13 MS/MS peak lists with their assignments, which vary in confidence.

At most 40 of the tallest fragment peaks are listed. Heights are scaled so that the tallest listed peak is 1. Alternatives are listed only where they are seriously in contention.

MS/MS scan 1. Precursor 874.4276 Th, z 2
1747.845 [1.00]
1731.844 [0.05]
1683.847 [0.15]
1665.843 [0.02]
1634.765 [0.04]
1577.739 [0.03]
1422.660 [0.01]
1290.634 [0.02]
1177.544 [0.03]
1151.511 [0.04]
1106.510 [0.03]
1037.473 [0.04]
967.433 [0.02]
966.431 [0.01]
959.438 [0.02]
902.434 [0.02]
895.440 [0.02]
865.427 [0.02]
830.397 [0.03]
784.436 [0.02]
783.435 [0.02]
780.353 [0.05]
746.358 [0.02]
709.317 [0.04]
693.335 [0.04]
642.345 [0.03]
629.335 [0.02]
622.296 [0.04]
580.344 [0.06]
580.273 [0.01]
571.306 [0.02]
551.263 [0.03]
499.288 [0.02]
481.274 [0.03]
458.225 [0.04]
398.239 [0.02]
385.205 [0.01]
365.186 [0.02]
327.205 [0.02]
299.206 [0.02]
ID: IGSAELAFEHAAWM[Oxidation]AK, probability 0.99
Precursor error: +0.4 ppm
Species: Mus musculus
Order taken from the database: S3-E5, M14-K16
Interpreted peaks: parent = 1747.845, y15 = 1634.765, b5 = 458.225, y6 = 693.335, y5 = 622.296, y14 = 1577.739, y9 = 1106.510, y4 = 551.263, b7 = 642.345, y7 = 830.397, y10 = 1177.544, y11 = 1290.634, y8-CH4SO = 895.440, y6-CH4SO = 629.335, y8 = 959.438, y3 = 365.186, b6 = 571.306, parent-H2O(2+) = 865.427, internal AELA = 385.205, y10-H2O(2+) = 580.273

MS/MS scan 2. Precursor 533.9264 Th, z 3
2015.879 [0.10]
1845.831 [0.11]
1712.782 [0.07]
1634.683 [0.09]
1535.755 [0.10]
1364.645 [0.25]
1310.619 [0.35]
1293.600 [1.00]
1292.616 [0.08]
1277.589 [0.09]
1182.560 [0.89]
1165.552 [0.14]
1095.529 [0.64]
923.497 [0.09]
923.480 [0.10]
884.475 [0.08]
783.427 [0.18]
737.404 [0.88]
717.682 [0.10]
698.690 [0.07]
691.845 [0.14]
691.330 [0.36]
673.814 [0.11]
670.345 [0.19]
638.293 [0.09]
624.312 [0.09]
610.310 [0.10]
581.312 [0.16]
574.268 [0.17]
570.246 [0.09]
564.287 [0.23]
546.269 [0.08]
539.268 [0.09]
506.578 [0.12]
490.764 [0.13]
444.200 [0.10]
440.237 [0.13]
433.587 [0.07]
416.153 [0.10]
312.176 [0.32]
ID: M[Oxidation]ASIC[Carbamidomethyl]HTLMVQHR, probability 0.90
Precursor error: +5.9 ppm
Species: Mus musculus
Order taken from the database: M1-H6, M9-V10, H12-R13
Interpreted peaks: y2 = 312.176, y11-NH3 = 1364.645, y5 = 670.345, y6 = 783.427, y3 = 440.237, y7 = 884.475

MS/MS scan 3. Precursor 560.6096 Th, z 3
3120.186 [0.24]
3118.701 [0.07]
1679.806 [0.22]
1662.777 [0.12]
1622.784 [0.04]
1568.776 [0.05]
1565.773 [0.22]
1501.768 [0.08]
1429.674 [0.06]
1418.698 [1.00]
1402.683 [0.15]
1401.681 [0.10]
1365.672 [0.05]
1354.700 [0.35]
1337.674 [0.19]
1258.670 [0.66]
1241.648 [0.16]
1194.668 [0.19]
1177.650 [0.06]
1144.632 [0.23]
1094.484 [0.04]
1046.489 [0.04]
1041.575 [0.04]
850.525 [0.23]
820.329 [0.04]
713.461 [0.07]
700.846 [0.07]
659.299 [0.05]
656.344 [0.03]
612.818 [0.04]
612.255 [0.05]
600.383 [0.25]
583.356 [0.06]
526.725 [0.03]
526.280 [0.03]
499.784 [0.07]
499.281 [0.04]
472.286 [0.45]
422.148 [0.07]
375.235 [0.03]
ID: GGFC[Carbamidomethyl]NFM[Oxidation]HLKPISR, probability 0.99
Precursor error: -0.1 ppm
Species: Mus musculus
Order taken from the database: F3-C4, I12-R14
Interpreted peaks: y10 = 1258.670, y4 = 472.286, y11-CH4SO = 1354.700, y5 = 600.383, y7 = 850.525, y9 = 1144.632, y12 = 1565.773, parent = 1679.806, y10-CH4SO = 1194.668, y10-NH3 = 1241.648, y11-NH3 isotope = 1402.683, y11-NH3 = 1401.681, y12-CH4SO = 1501.768, b12-H2O(2+) = 700.846, b4 = 422.148, y6 = 713.461, y5-NH3 = 583.356, y8(2+) = 499.281, y13 = 1622.784, y3 = 375.235, internal M[Oxidation]HLK = 526.280

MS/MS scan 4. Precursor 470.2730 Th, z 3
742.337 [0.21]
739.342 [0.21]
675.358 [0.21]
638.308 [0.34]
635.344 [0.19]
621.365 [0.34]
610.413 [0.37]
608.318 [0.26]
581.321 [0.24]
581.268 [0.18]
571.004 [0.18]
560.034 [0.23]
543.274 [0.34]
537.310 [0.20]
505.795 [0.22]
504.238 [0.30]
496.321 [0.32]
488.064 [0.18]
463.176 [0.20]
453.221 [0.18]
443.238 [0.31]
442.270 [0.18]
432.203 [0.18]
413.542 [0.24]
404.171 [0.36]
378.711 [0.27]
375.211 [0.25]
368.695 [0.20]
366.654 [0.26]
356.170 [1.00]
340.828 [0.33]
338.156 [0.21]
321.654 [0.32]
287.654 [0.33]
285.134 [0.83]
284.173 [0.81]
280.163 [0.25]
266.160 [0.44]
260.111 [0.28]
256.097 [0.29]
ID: AFHFPSLLLVHK, probability 0.85
Precursor error: -3.9 ppm
Order taken from the database: A1-H3, F4-L8, L9-V10, H11-K12
Interpreted peaks: b3 = 356.170, y2 = 284.173, y2-H2O = 266.160, y4 = 496.321, b3-H2O = 338.156

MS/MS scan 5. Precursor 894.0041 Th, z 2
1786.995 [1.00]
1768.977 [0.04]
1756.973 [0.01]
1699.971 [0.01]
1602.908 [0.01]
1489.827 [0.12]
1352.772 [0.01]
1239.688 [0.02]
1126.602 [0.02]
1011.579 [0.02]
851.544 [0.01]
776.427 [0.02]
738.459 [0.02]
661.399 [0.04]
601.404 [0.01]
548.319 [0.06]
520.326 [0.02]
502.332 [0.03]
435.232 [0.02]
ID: SPLHLLDC[Carbamidomethyl]IHVLLTR, probability 0.99
Precursor error: +0.7 ppm
Species: Mus musculus
Order taken from the database: L12-R15
Interpreted peaks: parent = 1786.995, y12 = 1489.827, b5 = 548.319, b6 = 661.399, y4 = 502.332, b4 = 435.232, y8 = 1011.579, b7 = 776.427, y9 = 1126.602, y6 = 738.459, a5 = 520.326, y10 = 1239.688, y7 = 851.544, y13 = 1602.908, y11 = 1352.772, y5 = 601.404, y14 = 1699.971

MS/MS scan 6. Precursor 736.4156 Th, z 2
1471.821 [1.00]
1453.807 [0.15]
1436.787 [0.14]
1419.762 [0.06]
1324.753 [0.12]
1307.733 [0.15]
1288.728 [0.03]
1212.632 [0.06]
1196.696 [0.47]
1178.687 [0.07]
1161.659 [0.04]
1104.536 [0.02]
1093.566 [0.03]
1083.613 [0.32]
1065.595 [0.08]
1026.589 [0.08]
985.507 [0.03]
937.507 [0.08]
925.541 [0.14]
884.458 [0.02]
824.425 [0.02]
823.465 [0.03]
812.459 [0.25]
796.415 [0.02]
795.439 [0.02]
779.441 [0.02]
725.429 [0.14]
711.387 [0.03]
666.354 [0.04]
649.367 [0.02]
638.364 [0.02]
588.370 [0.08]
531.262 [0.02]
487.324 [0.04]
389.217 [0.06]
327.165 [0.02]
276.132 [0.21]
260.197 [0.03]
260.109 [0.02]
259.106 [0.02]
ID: FQLGTLSHTLNIK, probability 0.99
Precursor error: -1.9 ppm
Species: Mus musculus
Order taken from the database: L10-N11, I12-K13
Interpreted peaks: parent = 1471.821, y11 = 1196.696, y10 = 1083.613, y7 = 812.459, b2 = 276.132, y8 = 925.541, y6 = 725.429, y12 = 1324.753, y5 = 588.370, y9 = 1026.589, y10-H2O = 1065.595, y11-H2O = 1178.687, b3 = 389.217, b11 = 1212.632, y4 = 487.324, b9 = 985.507, y2 = 260.197, y7-NH3 = 795.439, b8 = 884.458, b2-NH3 = 259.106

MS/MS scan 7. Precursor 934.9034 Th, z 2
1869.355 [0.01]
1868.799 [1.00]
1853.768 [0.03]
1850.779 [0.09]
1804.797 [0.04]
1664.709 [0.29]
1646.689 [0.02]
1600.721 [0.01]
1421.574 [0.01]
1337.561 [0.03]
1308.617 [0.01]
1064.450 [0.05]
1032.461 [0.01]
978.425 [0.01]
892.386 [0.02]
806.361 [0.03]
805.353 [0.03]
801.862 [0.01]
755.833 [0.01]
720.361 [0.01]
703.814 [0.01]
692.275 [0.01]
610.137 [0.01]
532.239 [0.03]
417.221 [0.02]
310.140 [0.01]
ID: GFPTEC[Carbamidomethyl]ISGNM[Oxidation]NQNQR, probability 0.90
Precursor error: -1.0 ppm
Species: Mus musculus
Order taken from the database: G1-F2, P3-E5, G9-N10, M11-Q13, N14-R16
Interpreted peaks: parent = 1868.799, y14 = 1664.709, y9 = 1064.450, b5 = 532.239, y6 = 806.361, y11 = 1337.561, b7 = 805.353, b8 = 892.386, y14-H2O = 1646.689, y3 = 417.221, y14-CH4SO = 1600.721, b6 = 692.275

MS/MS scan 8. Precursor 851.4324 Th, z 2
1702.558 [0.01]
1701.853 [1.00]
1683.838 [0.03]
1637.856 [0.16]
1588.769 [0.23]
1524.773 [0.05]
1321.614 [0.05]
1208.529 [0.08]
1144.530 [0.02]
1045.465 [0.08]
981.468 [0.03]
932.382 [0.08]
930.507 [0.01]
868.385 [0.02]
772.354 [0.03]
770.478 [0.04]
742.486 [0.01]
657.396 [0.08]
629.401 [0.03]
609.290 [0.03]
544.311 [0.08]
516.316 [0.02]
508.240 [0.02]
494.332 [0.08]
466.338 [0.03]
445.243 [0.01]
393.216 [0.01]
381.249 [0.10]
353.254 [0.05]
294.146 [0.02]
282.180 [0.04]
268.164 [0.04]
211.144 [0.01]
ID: IPAVLYLC[Carbamidomethyl]YTDVM[Oxidation]K, probability 0.99
Precursor error: -0.9 ppm
Species: Mus musculus
Order taken from the database: M13-K14
Interpreted peaks: parent = 1701.853, y13 = 1588.769, b4 = 381.249, b6 = 657.396, b5 = 494.332, y8 = 1045.465, internal PAVLY = 544.311, y7 = 932.382, y9 = 1208.529, a4 = 353.254, y10 = 1321.614, y13-CH4SO = 1524.773, internal PAV = 268.164, b7 = 770.478, b3 = 282.180, y6 = 772.354, a5 = 466.338, a6 = 629.401, y5 = 609.290, y8-CH4SO = 981.468, y7-CH4SO = 868.385, y4 = 508.240, y2 = 294.146, y9-CH4SO = 1144.530, b8 = 930.507, y3 = 393.216, b2 = 211.144, a7 = 742.486

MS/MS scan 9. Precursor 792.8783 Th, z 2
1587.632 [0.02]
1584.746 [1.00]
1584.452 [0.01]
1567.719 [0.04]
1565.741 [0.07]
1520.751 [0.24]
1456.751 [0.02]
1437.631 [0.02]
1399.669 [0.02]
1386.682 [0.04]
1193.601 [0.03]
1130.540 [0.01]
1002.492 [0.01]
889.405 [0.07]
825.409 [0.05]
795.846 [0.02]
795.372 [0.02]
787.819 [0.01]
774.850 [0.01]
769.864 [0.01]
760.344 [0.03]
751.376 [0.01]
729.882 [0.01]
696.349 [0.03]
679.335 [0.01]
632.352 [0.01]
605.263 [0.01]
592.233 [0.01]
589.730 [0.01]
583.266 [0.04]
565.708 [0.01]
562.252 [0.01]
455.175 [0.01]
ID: GQM[Oxidation]LHIPTM[Oxidation]ENGPK, probability 0.60
Interpreted peaks: parent = 1584.746, y8 = 889.405, y8-CH4SO = 825.409, b5 = 583.266, b6 = 696.349, y12 = 1399.669, b6-CH4SO = 632.352, y9 = 1002.492

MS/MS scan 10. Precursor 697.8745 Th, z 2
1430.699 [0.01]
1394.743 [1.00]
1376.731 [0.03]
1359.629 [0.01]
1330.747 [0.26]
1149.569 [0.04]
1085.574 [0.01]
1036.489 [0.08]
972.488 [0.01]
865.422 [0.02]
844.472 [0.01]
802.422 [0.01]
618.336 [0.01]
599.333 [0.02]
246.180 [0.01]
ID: RFSM[Oxidation]VIDNGIVK, probability 0.90
Precursor error: -3.1 ppm
Species: Mus musculus
Order taken from the database: R1-D7, N8-G9, V11-K12
Interpreted peaks: parent = 1394.743, b9 = 1036.489, b10 = 1149.569, b7 = 865.422, b9-CH4SO = 972.488, b10-CH4SO = 1085.574, y2 = 246.180

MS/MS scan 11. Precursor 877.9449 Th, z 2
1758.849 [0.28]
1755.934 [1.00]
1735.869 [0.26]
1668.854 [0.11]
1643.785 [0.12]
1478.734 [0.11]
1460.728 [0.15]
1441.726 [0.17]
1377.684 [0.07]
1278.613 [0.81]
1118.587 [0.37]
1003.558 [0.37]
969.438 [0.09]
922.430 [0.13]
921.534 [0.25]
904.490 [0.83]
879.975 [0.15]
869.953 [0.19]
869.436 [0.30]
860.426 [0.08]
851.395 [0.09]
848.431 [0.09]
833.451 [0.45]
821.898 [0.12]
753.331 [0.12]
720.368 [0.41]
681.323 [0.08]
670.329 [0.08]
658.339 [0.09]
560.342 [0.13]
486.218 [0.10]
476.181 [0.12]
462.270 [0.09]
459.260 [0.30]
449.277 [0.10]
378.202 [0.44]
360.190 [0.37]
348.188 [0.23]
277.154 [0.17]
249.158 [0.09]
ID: LYTVC[Carbamidomethyl]DVALC[Carbamidomethyl]VINSK, probability 0.99
Precursor error: +0.6 ppm
Species: Mus musculus
Order taken from the database: L1-Y2, V11-I12, N13-K15
Interpreted peaks: y8 = 904.490, y11 = 1278.613, y7 = 833.451, b3 = 378.202, y6 = 720.368, b3-H2O = 360.190, y10 = 1118.587, y9 = 1003.558, b4-H2O = 459.260, parent-NH3(2+) = 869.436, y3 = 348.188, b2 = 277.154, y13-H2O = 1460.728, y5 = 560.342, b8 = 922.430, internal TVC[Carbamidomethyl]D = 476.181, y13 = 1478.734, b7 = 851.395, a2 = 249.158, y12 = 1377.684

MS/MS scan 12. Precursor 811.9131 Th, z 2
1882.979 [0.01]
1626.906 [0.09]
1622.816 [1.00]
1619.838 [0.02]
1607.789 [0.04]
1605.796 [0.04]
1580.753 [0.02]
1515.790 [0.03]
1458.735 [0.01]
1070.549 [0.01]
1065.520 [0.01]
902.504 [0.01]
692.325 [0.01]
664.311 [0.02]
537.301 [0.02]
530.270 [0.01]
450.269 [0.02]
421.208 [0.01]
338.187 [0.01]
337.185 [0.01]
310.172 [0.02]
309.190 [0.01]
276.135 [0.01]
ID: KYNFQYELVQYK, probability 0.90
Precursor error: -1.5 ppm
Species: Mus musculus
Order taken from the database: K1-F4, Q5-L8, V9-Q10, Y11-K12
Interpreted peaks: parent = 1622.816, b5-NH3 = 664.311, y4 = 537.301, y2 = 310.172, y3-NH3 = 421.208, y8 = 1070.549

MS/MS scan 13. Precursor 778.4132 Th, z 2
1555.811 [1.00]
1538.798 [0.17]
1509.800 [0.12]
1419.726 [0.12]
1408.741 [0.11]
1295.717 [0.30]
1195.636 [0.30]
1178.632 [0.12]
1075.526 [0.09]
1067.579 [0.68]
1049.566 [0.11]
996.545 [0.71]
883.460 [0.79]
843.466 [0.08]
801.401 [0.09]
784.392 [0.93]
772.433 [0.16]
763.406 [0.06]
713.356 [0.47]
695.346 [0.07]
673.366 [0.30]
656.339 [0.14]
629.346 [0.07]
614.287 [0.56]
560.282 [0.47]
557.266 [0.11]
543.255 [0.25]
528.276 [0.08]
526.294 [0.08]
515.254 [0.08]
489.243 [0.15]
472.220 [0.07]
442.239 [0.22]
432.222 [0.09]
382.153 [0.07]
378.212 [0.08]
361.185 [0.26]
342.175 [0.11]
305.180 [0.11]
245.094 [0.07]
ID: FNVQALVAVGDHASK, probability 0.99
Precursor error: -2.3 ppm
Species: Mus musculus
Order taken from the database: N2-V3, A13-K15
Interpreted peaks: parent = 1555.811, y8 = 784.392, y9 = 883.460, y10 = 996.545, y11 = 1067.579, y6 = 614.287, b5 = 560.282, y7 = 713.356, y12 = 1195.636, b6 = 673.366, b3 = 361.185, b5-NH3 = 543.255, y4 = 442.239, b7 = 772.433, b4 = 489.243, b6-NH3 = 656.339, y5 = 557.266, y3 = 305.180, internal NVQ = 342.175, y14 = 1408.741, y11-H2O = 1049.566, b8 = 843.466, b4-NH3 = 472.220, y7-H2O = 695.346, b2-NH3 = 245.094

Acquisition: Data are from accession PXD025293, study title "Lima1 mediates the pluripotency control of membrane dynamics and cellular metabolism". The sample was taken from Mus musculus. Protein cleavage by trypsin. The instrument was timsTOF Pro. The software merged each recognised isotope cluster into one peak at charge 1.